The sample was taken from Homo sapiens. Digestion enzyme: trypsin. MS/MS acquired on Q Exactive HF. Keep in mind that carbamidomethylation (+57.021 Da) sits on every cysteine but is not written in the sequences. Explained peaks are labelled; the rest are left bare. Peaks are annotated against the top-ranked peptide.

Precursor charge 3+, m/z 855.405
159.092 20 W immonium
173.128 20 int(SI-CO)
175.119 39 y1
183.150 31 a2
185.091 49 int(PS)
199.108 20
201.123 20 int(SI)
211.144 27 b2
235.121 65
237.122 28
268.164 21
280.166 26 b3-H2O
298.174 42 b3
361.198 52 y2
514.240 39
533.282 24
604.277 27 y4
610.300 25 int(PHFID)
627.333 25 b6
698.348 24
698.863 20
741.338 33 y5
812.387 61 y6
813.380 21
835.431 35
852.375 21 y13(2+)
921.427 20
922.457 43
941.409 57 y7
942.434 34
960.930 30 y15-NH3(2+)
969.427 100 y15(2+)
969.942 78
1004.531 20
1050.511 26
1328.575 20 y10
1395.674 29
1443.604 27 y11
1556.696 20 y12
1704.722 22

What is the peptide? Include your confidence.
IPSITDPHFIDNCIEAHNEWR (prob. 99%)

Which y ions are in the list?
y1, y2, y4, y5, y6, y7, y10, y11, y12, y13 and y15.

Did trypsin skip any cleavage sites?
It has none.

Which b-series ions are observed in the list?
b2, b3 and b6.